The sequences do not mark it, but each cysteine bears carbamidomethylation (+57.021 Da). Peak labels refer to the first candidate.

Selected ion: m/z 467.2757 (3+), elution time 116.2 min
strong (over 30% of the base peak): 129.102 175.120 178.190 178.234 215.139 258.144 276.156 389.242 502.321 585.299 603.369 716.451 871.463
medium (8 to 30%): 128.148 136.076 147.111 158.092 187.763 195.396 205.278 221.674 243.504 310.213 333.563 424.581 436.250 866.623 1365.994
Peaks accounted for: 147.111 [y1+ +K], 276.156 [y2+ +E], 389.242 [y3+ +I], 502.321 [y4+ +L], 603.369 [y5+ +T], 716.451 [y6+ +L], 585.299 [b7+], 129.102 [y1-H2O+], 258.144 [y2-H2O+], 215.139 [internal LT]
Proposed sequence: AALSGANVLTLIEK
Probability correct: 99%
Modifications: none; Calculated mass: 1398.8082 Da; Bond coverage: 7 of 13; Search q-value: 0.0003; Protein: Prolow-density lipoprotein receptor-related protein 1 (LRP1, Q07954); Taxon: Homo sapiens; Observed mass: 1398.805 Da; Order not fixed by the main ion series: A1-N7

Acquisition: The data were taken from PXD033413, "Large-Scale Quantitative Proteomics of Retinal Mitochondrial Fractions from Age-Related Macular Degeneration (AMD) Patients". Source species: Homo sapiens. Conditions of this sample: material: retinal pigment epithelium, organelle-enriched fraction; clinical group: no AMD (Minnesota Grading System stage 1). Protein cleavage by trypsin. MS used: Orbitrap Fusion Lumos.